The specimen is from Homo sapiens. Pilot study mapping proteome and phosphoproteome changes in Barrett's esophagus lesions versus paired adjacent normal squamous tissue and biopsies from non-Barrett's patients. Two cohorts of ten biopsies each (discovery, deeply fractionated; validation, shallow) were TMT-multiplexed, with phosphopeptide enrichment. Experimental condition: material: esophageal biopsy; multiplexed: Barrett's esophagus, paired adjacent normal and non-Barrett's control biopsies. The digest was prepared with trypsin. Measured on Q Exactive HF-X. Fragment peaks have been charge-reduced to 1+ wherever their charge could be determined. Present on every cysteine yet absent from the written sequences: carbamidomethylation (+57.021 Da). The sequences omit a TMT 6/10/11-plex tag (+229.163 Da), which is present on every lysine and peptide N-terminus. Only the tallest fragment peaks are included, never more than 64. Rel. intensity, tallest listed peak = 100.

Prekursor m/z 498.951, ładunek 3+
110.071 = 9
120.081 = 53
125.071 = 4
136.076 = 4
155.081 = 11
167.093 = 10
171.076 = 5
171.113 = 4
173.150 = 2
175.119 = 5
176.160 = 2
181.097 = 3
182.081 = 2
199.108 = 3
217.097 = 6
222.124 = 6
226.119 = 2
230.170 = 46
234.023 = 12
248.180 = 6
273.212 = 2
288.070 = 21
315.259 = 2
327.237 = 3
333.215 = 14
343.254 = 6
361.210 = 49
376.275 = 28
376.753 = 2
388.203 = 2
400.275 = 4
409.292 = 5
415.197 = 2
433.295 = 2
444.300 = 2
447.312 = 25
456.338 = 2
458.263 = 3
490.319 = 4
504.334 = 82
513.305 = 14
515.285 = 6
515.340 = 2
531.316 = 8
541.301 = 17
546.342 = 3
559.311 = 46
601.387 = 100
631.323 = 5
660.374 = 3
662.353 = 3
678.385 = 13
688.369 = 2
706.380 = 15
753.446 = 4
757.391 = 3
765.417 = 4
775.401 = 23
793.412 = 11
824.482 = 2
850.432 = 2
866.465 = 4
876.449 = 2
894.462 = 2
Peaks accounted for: 376.28: y1 +K | 447.31: y2 +A | 504.33: y3 +G | 601.39: y4 +P | 361.21: b1 +M | 458.26: b2 +P | 559.31: b3 +T | 706.38: b4 +F | 793.41: b5 +S | 894.46: b6 +T | 541.30: b3-H2O | 688.37: b4-H2O | 775.40: b5-H2O | 876.45: b6-H2O | 333.22: a1 | 531.32: a3 | 678.39: a4 | 765.42: a5 | 866.47: a6 | 155.08: int PG | 171.11: int PT-CO | 181.10: int PT-H2O | 199.11: int PT | 226.12: int PGA | 120.08: Imm-F | 230.17: intact tag
Call: MPTFSTPGAK - 0.99
PTMs: only the fixed ones
Bond coverage: 9 of 9
Protein's organism: Homo sapiens
Observed mass: 1493.831 Da